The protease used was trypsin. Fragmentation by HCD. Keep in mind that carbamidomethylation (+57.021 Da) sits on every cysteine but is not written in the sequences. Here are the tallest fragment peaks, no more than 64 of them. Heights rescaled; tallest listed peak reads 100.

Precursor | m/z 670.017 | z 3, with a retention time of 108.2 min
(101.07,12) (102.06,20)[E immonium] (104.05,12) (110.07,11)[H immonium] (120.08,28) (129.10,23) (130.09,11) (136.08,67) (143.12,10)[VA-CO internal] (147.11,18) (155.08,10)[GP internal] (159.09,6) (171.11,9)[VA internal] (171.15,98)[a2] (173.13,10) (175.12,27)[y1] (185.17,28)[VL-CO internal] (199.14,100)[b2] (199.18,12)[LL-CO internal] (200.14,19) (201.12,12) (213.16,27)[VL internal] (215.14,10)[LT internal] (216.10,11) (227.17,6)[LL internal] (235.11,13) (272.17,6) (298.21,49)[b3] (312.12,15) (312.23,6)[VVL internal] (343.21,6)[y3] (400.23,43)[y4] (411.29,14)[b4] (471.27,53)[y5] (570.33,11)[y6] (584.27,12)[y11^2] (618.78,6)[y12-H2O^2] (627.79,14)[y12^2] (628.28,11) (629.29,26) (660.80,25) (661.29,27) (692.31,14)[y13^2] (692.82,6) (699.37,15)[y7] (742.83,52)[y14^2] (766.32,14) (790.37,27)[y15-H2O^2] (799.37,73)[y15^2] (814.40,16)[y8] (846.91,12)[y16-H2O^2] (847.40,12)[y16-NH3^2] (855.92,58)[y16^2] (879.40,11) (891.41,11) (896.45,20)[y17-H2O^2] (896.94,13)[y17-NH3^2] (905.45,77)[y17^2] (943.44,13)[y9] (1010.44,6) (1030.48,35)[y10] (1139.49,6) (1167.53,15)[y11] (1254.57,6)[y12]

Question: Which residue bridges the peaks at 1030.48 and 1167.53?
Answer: A residue mass of 137.06, that of histidine (H), matches the observed gap of 137.05.

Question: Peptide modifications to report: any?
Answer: Negative.

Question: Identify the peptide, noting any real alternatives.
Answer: {"VVVLLTESHSEDEVAGPAR": 0.99}

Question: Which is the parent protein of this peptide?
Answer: von Willebrand factor A domain-containing protein 2 (VWA2, Q5GFL6), residues 448 to 466.

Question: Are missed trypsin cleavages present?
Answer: There are none.

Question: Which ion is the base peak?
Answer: The ion observed at m/z 199.14 is b2. It represents the first 2 residues (VV), charge 1+.

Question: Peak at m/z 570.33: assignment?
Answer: The ion observed at m/z 570.33 is y6. It represents the last 6 residues (VAGPAR), charge 1+.